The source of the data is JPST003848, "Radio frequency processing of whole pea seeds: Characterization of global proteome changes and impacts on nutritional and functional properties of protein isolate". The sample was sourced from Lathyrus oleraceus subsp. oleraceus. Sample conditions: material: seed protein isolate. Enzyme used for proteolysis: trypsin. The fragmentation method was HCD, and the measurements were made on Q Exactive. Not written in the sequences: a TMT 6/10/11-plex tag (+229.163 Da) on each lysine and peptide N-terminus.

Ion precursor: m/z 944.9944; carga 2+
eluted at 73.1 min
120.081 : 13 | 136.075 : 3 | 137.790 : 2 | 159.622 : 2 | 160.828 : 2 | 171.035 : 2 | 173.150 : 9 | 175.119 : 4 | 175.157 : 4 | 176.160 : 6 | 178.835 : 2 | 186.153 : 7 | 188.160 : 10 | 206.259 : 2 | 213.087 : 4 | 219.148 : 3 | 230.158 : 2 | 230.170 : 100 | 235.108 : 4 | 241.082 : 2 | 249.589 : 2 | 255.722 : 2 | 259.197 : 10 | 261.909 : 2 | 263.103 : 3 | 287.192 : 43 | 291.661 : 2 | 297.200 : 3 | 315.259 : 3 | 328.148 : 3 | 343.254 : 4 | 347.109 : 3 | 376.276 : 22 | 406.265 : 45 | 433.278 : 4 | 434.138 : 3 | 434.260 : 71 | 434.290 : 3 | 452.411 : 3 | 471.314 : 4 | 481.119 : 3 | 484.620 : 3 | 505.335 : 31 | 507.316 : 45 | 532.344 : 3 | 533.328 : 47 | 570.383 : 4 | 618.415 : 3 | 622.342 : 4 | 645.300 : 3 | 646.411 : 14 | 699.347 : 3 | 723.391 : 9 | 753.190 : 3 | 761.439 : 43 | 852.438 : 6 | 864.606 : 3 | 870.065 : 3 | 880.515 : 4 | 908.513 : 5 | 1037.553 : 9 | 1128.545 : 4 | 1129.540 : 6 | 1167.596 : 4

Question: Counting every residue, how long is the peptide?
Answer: A total of 12 residues.

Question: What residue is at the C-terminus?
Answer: Lysine (K).

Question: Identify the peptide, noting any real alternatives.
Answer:
  GFVIDFEETDMK [0.99]

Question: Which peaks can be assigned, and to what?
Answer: 230.170 cleaved tag, 434.260 b2+, 533.328 b3+, 507.316 y2+, 406.265 a2+, 287.192 b1+, 761.439 b5+, 505.335 a3+, 376.276 y1+, 646.411 b4+, 120.081 immonium F, 259.197 a1+, 1037.553 b7+, 723.391 y4+, 852.438 y5+, 1129.540 y7+ iso1, 908.513 b6+, 1128.545 y7+, 622.342 y3+, 235.108 int. DF-CO, 880.515 a6+, 618.415 a4+, 263.103 int. DF

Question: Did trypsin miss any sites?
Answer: None present.

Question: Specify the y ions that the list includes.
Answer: y1, y2, y3, y4, y5 and y7.

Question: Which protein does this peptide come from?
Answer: Oil body-associated protein 2A (KIW84_015179, A0A9D5BQ22, Pisum sativum), residues 229 to 240.